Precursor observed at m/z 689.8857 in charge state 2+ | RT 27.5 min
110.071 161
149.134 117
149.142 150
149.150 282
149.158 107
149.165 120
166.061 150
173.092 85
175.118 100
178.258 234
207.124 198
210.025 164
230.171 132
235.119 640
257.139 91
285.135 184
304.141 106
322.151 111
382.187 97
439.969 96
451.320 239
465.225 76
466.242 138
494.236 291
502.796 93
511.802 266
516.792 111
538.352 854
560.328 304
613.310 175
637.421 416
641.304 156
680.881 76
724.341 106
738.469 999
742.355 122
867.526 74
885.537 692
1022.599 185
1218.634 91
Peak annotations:
451.320 y1 +K(+304.21)
538.352 y2 +S
637.421 y3 +V
738.469 y4 +T
885.537 y5 +F
1022.599 y6 +H
511.802 y6(2+)
560.328 y7(2+) +P
173.092 b2 +TA
494.236 b5 +SPH
641.304 b6 +F
742.355 b7 +T
867.526 y5-18
502.796 y6-18(2+)
724.341 b7-18
466.242 a5
613.310 a6
680.881 precursor-18(2+)
207.124 internal PH-28
235.119 internal PH
257.139 internal HF-28
285.135 internal HF
304.141 internal SPH-18
322.151 internal SPH
382.187 internal PHF
110.071 immonium H
Peptide matches: {"TASPHFTVSK(+304.21)": "confident"}
Elemental formula: C56[13C]7H100N14[15N]2O18
Calculated mass: 1377.7577 Da
Error: -0.6 ppm
Explained intensity: 78%
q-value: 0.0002
Protein's organism: Mus musculus
Precursor neutral mass: 1377.757 Da
Order taken from the database: T1-A2

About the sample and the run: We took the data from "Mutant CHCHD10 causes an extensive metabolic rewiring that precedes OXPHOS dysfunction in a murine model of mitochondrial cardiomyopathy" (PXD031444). This one is from Mus musculus. Sample details: material: heart. Cleaved with trypsin. For these measurements the instrument was Orbitrap Fusion Lumos and fragmentation was done by HCD.